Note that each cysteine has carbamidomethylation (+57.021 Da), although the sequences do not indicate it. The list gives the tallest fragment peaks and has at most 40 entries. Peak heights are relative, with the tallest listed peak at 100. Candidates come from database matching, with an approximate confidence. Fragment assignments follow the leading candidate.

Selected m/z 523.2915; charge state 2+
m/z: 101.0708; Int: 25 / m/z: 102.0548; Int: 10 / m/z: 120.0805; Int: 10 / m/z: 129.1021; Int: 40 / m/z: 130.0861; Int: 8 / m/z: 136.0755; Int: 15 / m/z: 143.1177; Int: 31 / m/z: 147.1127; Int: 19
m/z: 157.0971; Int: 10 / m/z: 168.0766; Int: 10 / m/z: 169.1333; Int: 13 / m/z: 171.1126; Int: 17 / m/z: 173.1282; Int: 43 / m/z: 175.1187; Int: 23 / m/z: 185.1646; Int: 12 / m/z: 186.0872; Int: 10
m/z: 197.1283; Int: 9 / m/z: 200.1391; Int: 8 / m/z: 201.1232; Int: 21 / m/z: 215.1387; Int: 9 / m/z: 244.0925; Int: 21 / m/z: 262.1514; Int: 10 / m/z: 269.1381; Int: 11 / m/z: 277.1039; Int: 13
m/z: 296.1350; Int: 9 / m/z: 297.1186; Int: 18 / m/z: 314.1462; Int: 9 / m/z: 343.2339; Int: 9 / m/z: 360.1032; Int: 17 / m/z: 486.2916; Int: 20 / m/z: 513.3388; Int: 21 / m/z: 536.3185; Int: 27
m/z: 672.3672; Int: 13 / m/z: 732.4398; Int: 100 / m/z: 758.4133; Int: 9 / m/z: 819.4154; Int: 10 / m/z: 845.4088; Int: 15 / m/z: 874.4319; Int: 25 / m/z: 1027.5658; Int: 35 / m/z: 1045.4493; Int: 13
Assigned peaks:
mz,ion
175.1187,y1+
536.3185,y4+
732.4398,y6+
186.0872,b2+
314.1462,b3+
168.0766,b2-H2O+
296.1350,b3-H2O+
297.1186,b3-NH3+
101.0708,a1+
120.0805,imm(F)
Peptide call: QGQPVFITR, probability 0.99
Modified residues: none; Theoretical neutral mass: 1044.5716 Da; Precursor error: -3.0 ppm; Share of listed intensity explained: 32%; Bonds covered: 4 of 8; Neutral mass: 1044.568 Da

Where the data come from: The origin of the sample is Nicotiana benthamiana. Proteins were cut into peptides with trypsin. These are deconvoluted peaks, so an ion of higher charge, the precursor included, can appear at its 1+ m/z.